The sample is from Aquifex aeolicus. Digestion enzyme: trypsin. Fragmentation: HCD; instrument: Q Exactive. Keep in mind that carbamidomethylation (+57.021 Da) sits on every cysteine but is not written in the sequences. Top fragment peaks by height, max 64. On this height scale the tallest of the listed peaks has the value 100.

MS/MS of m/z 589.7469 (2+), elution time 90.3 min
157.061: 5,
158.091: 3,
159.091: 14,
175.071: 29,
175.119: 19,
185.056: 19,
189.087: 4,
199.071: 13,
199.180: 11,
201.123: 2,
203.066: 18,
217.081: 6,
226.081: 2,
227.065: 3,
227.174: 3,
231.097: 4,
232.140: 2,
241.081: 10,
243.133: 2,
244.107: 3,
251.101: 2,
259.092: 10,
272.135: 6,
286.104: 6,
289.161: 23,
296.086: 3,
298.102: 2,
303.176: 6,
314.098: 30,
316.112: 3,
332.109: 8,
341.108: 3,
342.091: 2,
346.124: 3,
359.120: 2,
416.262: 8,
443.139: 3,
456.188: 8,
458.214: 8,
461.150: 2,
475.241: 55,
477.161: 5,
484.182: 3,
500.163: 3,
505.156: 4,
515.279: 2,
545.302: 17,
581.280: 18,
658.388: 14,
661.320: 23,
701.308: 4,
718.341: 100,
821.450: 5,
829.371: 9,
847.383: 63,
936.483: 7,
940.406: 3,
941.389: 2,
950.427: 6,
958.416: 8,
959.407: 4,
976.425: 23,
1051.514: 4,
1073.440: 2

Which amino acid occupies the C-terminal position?
R (arginine).

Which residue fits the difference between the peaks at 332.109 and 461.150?
The difference is 129.041, which corresponds to glutamate (E), residue mass 129.043.

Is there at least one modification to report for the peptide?
No, none to report.

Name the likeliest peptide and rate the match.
{"DSEEGWWNR": "secure"}

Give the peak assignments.
158.091 (y1-NH3), 159.091 (imm W), 175.071 (a2), 175.119 (y1), 185.056 (b2-H2O), 189.087 (int SE-CO), 199.071 (int SE-H2O), 203.066 (b2), 217.081 (int SE), 231.097 (int EE-CO), 241.081 (int EE-H2O), 244.107 (int GW), 259.092 (int EE), 272.135 (y2-NH3), 289.161 (y2), 298.102 (int EEG-H2O), 314.098 (b3-H2O), 316.112 (int EEG), 332.109 (b3), 346.124 (int SEE), 443.139 (b4-H2O), 458.214 (y3-NH3), 461.150 (b4), 475.241 (y3), 500.163 (b5-H2O), 661.320 (y4), 701.308 (y5-NH3), 718.341 (y5), 829.371 (y6-H2O), 847.383 (y6), 958.416 (y7-H2O), 959.407 (y7-NH3), 976.425 (y7)

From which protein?
Glutamine synthetase (glnA, O66514), residues 156 to 164.

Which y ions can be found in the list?
y1, y2, y3, y4, y5, y6 and y7.

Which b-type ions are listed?
b2, b3 and b4.

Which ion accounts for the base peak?
The m/z 718.341 peak is y5, meaning the last 5 residues (GWWNR), charge 1+.